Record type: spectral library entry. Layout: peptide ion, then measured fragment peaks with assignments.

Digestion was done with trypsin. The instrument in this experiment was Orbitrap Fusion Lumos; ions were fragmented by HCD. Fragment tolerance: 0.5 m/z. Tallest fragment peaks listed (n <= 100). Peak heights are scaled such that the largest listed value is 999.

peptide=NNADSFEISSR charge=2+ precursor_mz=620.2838
157.07|335
171.09|228
173.14|270
175.15|339 y1
185.17|312
186.07|242
187.10|524
199.20|977
201.09|287 a2
204.16|529
212.08|363 b2-NH3
217.10|222
227.18|578
228.12|286
229.12|470 b2
230.14|276
258.06|222
260.20|249
262.26|296 y2
272.14|420 a3
286.22|236
288.19|351
304.20|590
315.18|274
332.18|232 y3-NH3
340.25|281
349.21|498 y3
367.21|340
371.13|242
373.20|724
374.20|232
405.00|280
430.26|260
434.38|292
452.06|249
457.48|239
462.34|481 y4
474.27|276 a5
481.28|290
491.29|232
495.37|249
501.53|243
504.35|289
523.35|447
543.40|249
552.28|454
553.39|303
562.35|644
565.40|274
569.39|849
570.45|361
573.42|259
576.44|256
577.38|253
587.25|276
588.98|489
591.34|474 y5
602.39|467
603.43|386
611.39|502 prec-H2O^2
613.66|292
640.41|358
641.21|260
652.34|325
653.34|250
654.51|309
658.32|443
722.44|426
723.58|523
738.36|622 y6
748.80|272
783.43|235
789.41|516
790.41|386
794.60|226
808.42|388
809.42|236
812.20|257
813.17|298
825.50|702 y7
826.44|316 y7+i
828.80|332
837.46|358
838.45|220
851.78|370
901.52|235
913.53|775
914.55|472
917.59|402
938.42|410
940.49|893 y8
941.51|365 y8+i
981.46|233
1011.48|843 y9
1012.59|999
1013.58|508
1014.54|219
1016.51|265
1045.41|243
1226.74|342
Estimated confidence: 0.99

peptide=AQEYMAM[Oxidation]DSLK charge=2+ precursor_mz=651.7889
155.06|46
166.07|123
172.09|74 a2
183.09|422 b2-NH3
185.18|56
186.10|60
200.13|904 b2
201.13|50
218.23|50
230.28|56
241.09|49
258.12|96
260.08|51
265.14|62
284.12|55
293.15|55
294.11|47
295.12|67
312.16|110 b3-NH3
319.25|90
329.19|410 b3
330.23|68
333.15|59
334.14|96
347.29|169 y3
357.06|47
358.28|54
359.01|64
367.17|52
373.21|47
375.13|64
376.14|46
404.18|118
406.17|115 y7^2
416.27|76
429.12|52
434.20|70
447.23|52
452.20|54
457.17|57
462.27|159 y4
464.23|69 a4
465.29|66
466.40|82
475.17|46 b4-NH3
476.37|47
487.38|62
488.26|66
492.31|74 b4
530.26|71
534.25|62
537.41|48
538.41|46
545.33|86
552.17|69
575.43|101
587.31|61
588.29|63
589.39|61
598.37|51
602.48|69
606.31|80 b5-NH3
607.43|376
608.41|254
609.30|286 y5
610.33|51 y5+i
616.37|338 y10^2
617.35|141
624.31|46
625.34|54
633.37|78
634.44|244
643.25|59
680.39|650 y6
681.37|171 y6+i
747.49|355
748.45|99
757.42|47
811.40|646 y7
812.39|203 y7+i
908.49|56
910.48|509
911.49|224
932.44|70
933.48|55
974.51|812 y8
975.43|340 y8+i
1021.57|175
1022.43|92
1039.49|985
1040.50|402
1085.49|171 y9-H2O
1086.56|72
1089.53|59
1103.51|999 y9
1104.51|525 y9+i
1150.48|65
1151.50|57
1214.55|172 y10-NH3
1215.67|139 y10-NH3+i
Estimated confidence: 0.99

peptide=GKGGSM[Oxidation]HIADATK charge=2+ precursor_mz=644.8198
186.20|121 b2
228.14|64
244.12|118
246.19|136
248.25|99 y2
272.15|133 a4
289.19|184
301.19|158
319.26|177 y3
355.18|57
356.30|134
357.26|172
372.23|138
374.27|342
383.22|94
388.31|54
399.47|54
400.25|999
428.27|60
434.18|92 y4
436.25|50
454.28|279
464.35|77
470.27|83
471.34|584
472.26|91
475.80|51
480.33|50
481.26|173
482.29|242
486.10|95
489.36|229
498.42|55
499.33|785
505.35|166 y5
506.21|64 y5+i
507.32|64
511.08|71
512.18|54
513.25|84
514.06|52
515.04|56
516.21|67 b6-H2O
517.23|70 b6-NH3
519.30|60
520.37|250
521.49|136
523.49|58
524.30|52
529.32|51
530.40|112
531.22|79
535.32|62
536.43|53
546.37|196
548.73|53
552.42|407 y11^2
553.42|59
560.80|51
569.29|63
571.56|93
582.99|63
584.39|75
585.34|53
586.98|112
599.47|87
600.41|67
603.79|78
604.57|81
607.37|61
610.22|74
613.08|848
616.19|53
618.62|256 y6
619.49|71 y6+i
626.53|131
627.46|308
628.42|207
635.66|315 prec-H2O^2
636.44|136
671.32|51 b7
720.45|75
721.33|54
755.41|124 y7
756.38|55 y7+i
784.45|71 b8
785.39|52
906.50|79
970.51|125 b10
971.53|54
977.52|52
982.60|61
1039.55|166
1040.48|97
1041.37|73
1046.52|54 y10
1078.60|67
1103.55|176 y11
1104.56|90 y11+i
1142.56|69 b12
Estimated confidence: 0.99

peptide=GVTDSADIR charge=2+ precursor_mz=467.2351
157.03|219 b2
158.03|33
169.13|12
171.12|50
173.15|21
175.19|82 y1
185.13|17
187.08|12
189.10|71
199.09|30
201.12|21
212.09|25
213.09|38
214.09|14
217.13|141
218.11|17
240.13|12
244.17|21
252.09|12
258.15|69 b3
259.04|16
271.23|28 y2-NH3
272.24|15
274.15|21
281.06|13
283.15|16
286.22|19
287.37|15
288.25|730 y2
289.21|102
304.14|26
329.45|35
330.24|14
338.79|102 y6^2
343.31|11
349.90|20
355.16|23 b4-H2O
357.13|14
358.44|12
359.28|13
362.37|11
371.26|27
377.31|25
380.36|122 y7-H2O^2
385.37|14
386.26|22 y3-NH3
387.18|14
389.31|46
394.48|11
402.29|14
403.33|102 y3
404.30|18 y3+i
408.87|54
422.91|17
429.50|25
430.17|12
432.28|11
442.24|12
449.47|38
450.26|12
457.44|18
458.43|80 prec-H2O^2
472.22|29
473.20|13
474.29|112 y4
475.25|30 y4+i
490.27|42
508.30|39
543.32|21 y5-H2O
544.35|12
561.36|648 y5
562.30|211 y5+i
563.26|16
571.35|15
579.33|47
580.29|21
603.36|15
610.34|13
628.35|33 b7-H2O
629.27|11 b7-H2O+i
645.37|13
646.44|34 b7
658.35|44 y6-H2O
659.32|30
676.40|550 y6
677.38|194 y6+i
678.35|13
716.38|18
733.45|37
734.37|18
759.44|62
760.42|45
777.44|999 y7
778.40|474 y7+i
779.38|29
787.40|33
788.40|23
816.42|16
834.52|35
835.43|12
Estimated confidence: 0.99

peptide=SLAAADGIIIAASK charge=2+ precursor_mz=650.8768
173.09|999 a2
174.12|86
183.11|75 b2-H2O
185.16|80
187.04|79
200.24|153
201.12|674 b2
202.13|80
227.22|94
230.09|63
234.20|89 y2
243.15|84
254.03|92
272.09|749 b3
274.15|75
284.10|137
298.23|90
301.17|79
302.16|88
305.22|160 y3
311.08|71
315.16|80 a4
325.23|131 b4-H2O
327.23|80
329.19|178
341.09|151
343.16|191 b4
347.14|104
354.38|68
355.10|131
359.06|242
361.26|63
368.35|80
369.24|106
370.16|63
372.16|75
376.33|390 y4
386.20|79 a5
397.32|75
399.12|84
428.21|87
429.08|225
459.20|63
470.27|125
471.35|128 y5-H2O
473.44|68
479.39|76
489.34|351 y5
493.23|66
497.23|87
499.40|110
511.19|69 b6-H2O
523.29|68
529.24|73 b6
537.21|105
541.38|205
555.30|90
557.96|240
568.29|120 b7-H2O
583.25|74
584.44|95 y6-H2O
586.32|85 b7
587.23|62
594.20|65
597.28|66
602.47|464 y6
603.38|123 y6+i
610.52|76
612.48|116
614.38|93
632.35|237
633.30|168
634.25|89
641.57|126
642.31|66
654.40|68
683.28|72
707.28|80
715.41|133 y7
725.52|90
772.60|510 y8
773.57|137 y8+i
796.45|81
873.43|291
887.55|617 y9
888.54|344 y9+i
904.47|104
907.46|82 b10-H2O
958.61|940 y10
959.57|411 y10+i
974.76|77
975.66|67
984.52|68
1002.53|149
1029.62|753 y11
1030.64|276 y11+i
1070.57|126
1100.66|839 y12
1101.66|453 y12+i
1103.69|70
Estimated confidence: 0.99